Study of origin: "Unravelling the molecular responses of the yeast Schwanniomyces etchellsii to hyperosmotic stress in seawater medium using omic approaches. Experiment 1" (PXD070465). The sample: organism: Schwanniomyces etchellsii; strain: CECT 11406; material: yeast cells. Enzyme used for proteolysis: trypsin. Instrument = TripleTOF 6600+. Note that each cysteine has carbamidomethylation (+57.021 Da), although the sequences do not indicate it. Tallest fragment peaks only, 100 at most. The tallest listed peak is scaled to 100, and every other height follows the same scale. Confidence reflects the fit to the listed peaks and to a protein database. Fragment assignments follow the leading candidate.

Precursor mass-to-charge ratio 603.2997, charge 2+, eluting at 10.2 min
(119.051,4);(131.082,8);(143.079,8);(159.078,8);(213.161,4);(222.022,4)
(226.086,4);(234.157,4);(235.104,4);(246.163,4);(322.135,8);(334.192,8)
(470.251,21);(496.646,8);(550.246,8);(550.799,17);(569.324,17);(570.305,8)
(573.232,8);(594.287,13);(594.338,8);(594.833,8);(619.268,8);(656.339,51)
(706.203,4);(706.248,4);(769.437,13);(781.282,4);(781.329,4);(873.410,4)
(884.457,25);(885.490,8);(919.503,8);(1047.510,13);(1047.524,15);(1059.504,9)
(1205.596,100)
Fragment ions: 470.251 is y4, 569.324 is y5 +V, 656.339 is y6 +S, 769.437 is y7 +L, 884.457 is y8 +D, 1047.524 is y9 +Y, 159.078 is b2 +SA, 322.135 is b3 +Y, 550.246 is b5 +DL, 873.410 is b8 +SVH, 619.268 is b6-18, 131.082 is a2, 594.287 is prec-18(2+), 1205.596 is prec
Peptide call: SAYDLSVHSAR
Confidence: 99%
Close rivals: none found
Mods: none | Molecular formula: C51H80N16O18 | Mass error: +1.0 ppm | Backbone bonds with an ion: 7 of 10 | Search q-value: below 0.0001 | Precursor neutral mass: 1204.585 Da